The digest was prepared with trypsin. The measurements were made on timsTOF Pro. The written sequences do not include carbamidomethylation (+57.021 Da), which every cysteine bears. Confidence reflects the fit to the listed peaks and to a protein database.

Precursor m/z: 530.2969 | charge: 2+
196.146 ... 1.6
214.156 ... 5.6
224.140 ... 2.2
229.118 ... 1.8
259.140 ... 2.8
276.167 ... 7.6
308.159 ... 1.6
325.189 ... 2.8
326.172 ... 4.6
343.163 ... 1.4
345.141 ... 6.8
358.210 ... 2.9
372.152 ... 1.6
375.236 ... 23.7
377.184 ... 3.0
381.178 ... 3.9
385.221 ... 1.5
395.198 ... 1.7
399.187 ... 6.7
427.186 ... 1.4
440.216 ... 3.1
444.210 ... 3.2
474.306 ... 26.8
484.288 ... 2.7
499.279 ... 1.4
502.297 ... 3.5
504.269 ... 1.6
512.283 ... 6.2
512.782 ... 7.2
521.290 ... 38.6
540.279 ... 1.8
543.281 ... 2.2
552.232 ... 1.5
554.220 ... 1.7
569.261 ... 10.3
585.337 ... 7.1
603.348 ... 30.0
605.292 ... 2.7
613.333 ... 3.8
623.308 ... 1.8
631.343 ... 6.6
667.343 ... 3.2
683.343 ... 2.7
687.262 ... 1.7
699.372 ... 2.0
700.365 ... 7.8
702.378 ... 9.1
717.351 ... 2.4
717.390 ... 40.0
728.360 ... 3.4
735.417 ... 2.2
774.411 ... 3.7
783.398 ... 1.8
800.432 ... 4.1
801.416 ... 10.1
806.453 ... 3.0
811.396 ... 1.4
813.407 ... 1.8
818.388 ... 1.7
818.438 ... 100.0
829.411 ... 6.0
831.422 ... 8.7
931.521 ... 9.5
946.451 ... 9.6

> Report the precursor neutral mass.
Evaluating 2 × (m/z − 1.00728) gives 1058.579 Da.

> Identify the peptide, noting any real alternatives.
QITNEVVTR [confident, 99%]

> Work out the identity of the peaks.
ion	m/z
y2	276.167
y3	375.236
y4	474.306
y5	603.348
y6	717.390
y7	818.438
y8	931.521
y2-17	259.140
y3-17	358.210
y5-18	585.337
y6-17	700.365
y7-18	800.432
y7-17	801.416
b2-18	224.140
b3-18	325.189
b3-17	326.172
b4-17	440.216
b5-17	569.261
b6-18	667.343
a2	214.156
precursor-18(2+)	521.290
int EV	229.118
int NEV	343.163
int TNE	345.141
int TNEV	444.210

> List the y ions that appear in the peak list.
y2, y3, y4, y5, y6, y7 and y8.

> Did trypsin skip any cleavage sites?
None.